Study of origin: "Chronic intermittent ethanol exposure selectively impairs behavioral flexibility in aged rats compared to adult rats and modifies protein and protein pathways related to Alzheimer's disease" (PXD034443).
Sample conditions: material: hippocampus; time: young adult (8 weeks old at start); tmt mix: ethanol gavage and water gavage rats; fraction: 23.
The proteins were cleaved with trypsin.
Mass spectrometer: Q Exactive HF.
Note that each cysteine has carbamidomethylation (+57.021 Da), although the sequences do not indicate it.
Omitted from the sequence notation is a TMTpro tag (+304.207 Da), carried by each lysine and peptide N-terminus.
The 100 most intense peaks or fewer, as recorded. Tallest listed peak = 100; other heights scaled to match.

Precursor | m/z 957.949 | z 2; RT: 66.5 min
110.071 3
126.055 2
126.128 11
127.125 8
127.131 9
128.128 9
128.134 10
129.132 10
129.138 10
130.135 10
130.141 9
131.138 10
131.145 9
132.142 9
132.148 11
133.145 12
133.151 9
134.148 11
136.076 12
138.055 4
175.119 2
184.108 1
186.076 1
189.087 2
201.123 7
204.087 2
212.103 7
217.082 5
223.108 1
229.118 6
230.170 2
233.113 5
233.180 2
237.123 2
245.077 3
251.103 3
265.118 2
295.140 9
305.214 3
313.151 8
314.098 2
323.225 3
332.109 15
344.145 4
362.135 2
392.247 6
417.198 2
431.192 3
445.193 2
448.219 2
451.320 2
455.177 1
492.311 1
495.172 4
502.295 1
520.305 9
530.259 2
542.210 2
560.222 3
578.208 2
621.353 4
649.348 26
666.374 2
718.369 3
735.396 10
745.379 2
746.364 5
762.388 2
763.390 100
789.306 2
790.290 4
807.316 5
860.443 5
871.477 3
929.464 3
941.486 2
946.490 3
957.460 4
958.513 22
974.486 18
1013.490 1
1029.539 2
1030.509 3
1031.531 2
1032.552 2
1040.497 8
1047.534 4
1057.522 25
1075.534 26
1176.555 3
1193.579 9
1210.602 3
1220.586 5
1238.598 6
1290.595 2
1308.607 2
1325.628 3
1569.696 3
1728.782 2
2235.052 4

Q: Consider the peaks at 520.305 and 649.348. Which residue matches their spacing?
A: Delta = 129.043; match: glutamate (E) (residue mass 129.043).

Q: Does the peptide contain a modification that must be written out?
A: No, none.

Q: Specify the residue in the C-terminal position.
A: Valine [V].

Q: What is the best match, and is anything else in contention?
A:
1) SQENPNTYSEDLDV [very strong]

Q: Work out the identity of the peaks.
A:
233.113 → y2
392.247 → b1
520.305 → b2
649.348 → b3
763.390 → b4
860.443 → b5
974.486 → b6
1075.534 → b7
1238.598 → b8
1325.628 → b9
1569.696 → b11
502.295 → b2-18
745.379 → b4-18
746.364 → b4-17
1057.522 → b7-18
1220.586 → b8-18
1308.607 → b9-17
492.311 → a2
621.353 → a3
735.396 → a4
946.490 → a6
1047.534 → a7
1210.602 → a8
184.108 → int NP-28
189.087 → int SE-28
201.123 → int DL-28
212.103 → int NP
217.082 → int SE
223.108 → int YS-28
229.118 → int DL
237.123 → int TY-28
245.077 → int ED
251.103 → int YS
265.118 → int TY
295.140 → int PNT-18
313.151 → int PNT
314.098 → int SED-18
332.109 → int SED
344.145 → int DLD
445.193 → int SEDL
495.172 → int YSED
136.076 → imm(Y)
305.214 → whole tag
126.128 → reporter ion
127.125 → reporter ion
127.131 → reporter ion
128.128 → reporter ion
128.134 → reporter ion
129.132 → reporter ion
129.138 → reporter ion
130.135 → reporter ion
130.141 → reporter ion
131.138 → reporter ion
131.145 → reporter ion
132.142 → reporter ion
132.148 → reporter ion
133.145 → reporter ion
133.151 → reporter ion
134.148 → reporter ion